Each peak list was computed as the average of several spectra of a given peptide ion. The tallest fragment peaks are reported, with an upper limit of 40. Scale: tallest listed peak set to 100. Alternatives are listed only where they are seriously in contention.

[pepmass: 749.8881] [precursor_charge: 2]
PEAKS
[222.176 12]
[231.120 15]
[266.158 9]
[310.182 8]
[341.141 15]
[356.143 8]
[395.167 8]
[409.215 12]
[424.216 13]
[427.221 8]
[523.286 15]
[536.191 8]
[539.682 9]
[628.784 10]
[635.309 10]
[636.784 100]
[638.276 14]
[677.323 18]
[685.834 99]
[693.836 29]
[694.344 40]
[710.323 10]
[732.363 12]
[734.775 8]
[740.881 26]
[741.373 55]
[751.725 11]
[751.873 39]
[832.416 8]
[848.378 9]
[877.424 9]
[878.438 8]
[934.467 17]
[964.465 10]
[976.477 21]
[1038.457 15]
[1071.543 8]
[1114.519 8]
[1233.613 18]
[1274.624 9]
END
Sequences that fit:
- KHYSDVFVVGGYK 99%
Elemental formula: C71H103N17O19
Matched intensity: 39%
Bond coverage: 6 of 12
What each peak is: 310.182 is y(2)+ | 424.216 is y(4)+ | 523.286 is y(5)+ | 1233.613 is y(11)+ | 685.834 is y(12)++ | 266.158 is b(2)+ | 877.424 is b(7)+ | 976.477 is b(8)+ | 677.323 is y(12)-NH3++ | 740.881 is prec-H2O++ | 741.373 is prec-NH3++ | 878.438 is b(7)+ M+1

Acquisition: Derived from Zea mays. Precursors were fragmented using CID.